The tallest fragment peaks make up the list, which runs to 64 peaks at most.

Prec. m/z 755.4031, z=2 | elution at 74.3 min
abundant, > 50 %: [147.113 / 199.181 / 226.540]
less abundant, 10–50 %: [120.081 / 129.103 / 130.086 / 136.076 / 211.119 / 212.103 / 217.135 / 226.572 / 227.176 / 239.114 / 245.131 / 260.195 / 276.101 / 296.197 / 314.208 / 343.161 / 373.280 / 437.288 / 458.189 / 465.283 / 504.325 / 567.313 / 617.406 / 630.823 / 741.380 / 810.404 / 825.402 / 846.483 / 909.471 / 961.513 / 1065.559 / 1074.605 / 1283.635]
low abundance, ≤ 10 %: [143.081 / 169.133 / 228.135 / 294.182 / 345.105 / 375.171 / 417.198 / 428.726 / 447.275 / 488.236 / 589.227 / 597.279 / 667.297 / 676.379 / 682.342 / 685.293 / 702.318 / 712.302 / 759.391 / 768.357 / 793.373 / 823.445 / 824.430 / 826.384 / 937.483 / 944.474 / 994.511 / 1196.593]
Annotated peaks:
- 147.113: y1 +K
- 294.182: y2 +F
- 567.313: y5 +SSV
- 682.342: y6 +D
- 810.404: y7 +Q
- 909.471: y8 +V
- 1065.559: y10 +GV
- 1196.593: y11 +M
- 1283.635: y12 +S
- 227.176: b2 +LL
- 314.208: b3 +S
- 129.103: y1-H2O
- 130.086: y1-NH3
- 793.373: y7-NH3
- 296.197: b3-H2O
- 199.181: a2
- 276.101: int SMG
- 343.161: int VQD
- 375.171: int SMGV
- 120.081: imm. F
Possible sequences:
1. LLSMGVVQDSSVFK - confident
Elemental formula: C67H112N16O21S | Theoretical neutral mass: 1508.7909 Da | Intensity explained: 47% | Source protein: Septin-type G domain-containing protein (FOMPIDRAFT_1022136, S8FS06) | Protein positions: 337-350 | Observed mass: 1508.792 Da | Stretches of unproven order: G5-V6, S10-V12

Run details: The material is from Fomitopsis pinicola. Enzymatic digestion was performed using trypsin. Note that the instrument was Orbitrap Exploris 480.